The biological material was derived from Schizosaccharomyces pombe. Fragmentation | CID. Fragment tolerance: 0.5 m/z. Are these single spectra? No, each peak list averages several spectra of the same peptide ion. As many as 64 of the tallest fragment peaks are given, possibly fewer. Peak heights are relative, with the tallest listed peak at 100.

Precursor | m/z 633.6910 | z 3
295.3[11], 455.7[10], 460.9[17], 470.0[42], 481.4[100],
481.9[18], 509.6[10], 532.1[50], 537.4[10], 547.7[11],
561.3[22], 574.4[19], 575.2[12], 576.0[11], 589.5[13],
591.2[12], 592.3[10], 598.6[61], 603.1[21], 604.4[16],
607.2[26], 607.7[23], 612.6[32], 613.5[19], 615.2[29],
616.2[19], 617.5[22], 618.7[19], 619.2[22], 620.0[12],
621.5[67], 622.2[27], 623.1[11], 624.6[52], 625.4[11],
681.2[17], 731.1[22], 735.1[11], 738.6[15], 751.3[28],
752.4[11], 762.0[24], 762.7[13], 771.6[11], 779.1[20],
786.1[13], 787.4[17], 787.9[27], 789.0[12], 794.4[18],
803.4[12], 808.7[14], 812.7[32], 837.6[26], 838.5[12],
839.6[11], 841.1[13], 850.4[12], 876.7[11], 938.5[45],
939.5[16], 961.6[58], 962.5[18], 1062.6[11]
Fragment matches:
604.4 → y(5)
751.3 → y(6)
961.6 → y(8)
481.4 → y(8)^2+
1062.6 → y(9)
532.1 → y(9)^2+
738.6 → b(7)
837.6 → b(8)
938.5 → b(9)
470.0 → b(9)^2+
762.0 → b(14)^2+
812.7 → b(15)^2+
752.4 → y(6) isotope
838.5 → b(8) isotope
939.5 → b(9) isotope
962.5 → y(8) isotope
Best match: SIHVSTLVTPLFQVTEK - high
PTMs: none; Calculated monoisotopic mass: 1898.0513 Da